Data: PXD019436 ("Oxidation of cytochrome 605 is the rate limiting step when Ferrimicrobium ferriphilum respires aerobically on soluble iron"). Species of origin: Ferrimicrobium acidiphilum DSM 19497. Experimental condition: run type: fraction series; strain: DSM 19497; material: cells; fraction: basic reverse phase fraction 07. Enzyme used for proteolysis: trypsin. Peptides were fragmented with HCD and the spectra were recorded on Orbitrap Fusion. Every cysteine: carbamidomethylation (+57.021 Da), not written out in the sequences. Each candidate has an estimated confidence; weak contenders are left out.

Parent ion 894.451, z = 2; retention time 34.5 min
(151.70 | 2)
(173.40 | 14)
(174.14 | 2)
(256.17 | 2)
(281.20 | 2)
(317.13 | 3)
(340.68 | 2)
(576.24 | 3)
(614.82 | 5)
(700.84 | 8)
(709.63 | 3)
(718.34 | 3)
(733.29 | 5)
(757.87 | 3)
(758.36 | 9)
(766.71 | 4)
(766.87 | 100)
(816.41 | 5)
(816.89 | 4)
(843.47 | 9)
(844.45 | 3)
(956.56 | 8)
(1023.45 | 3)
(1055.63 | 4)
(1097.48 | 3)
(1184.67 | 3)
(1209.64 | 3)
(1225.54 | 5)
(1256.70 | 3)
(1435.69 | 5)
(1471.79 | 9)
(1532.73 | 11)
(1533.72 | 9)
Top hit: GVVPPIGAEAAHLGVDGDN
Assignment confidence: 0.90
Close rivals: none found
Molecular formula: C77H122N22O27; Bonds covered: 5 of 18; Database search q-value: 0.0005; Measured neutral mass: 1786.887 Da; Termini: one end was not made by the enzyme
Peak identities:
766.87 y16²⁺
1532.73 y16
758.36 y16-NH3²⁺
1225.54 y13
1435.69 y15
816.41 y17²⁺
1097.48 y11
718.34 y15²⁺
757.87 y16-H2O²⁺
256.17 b3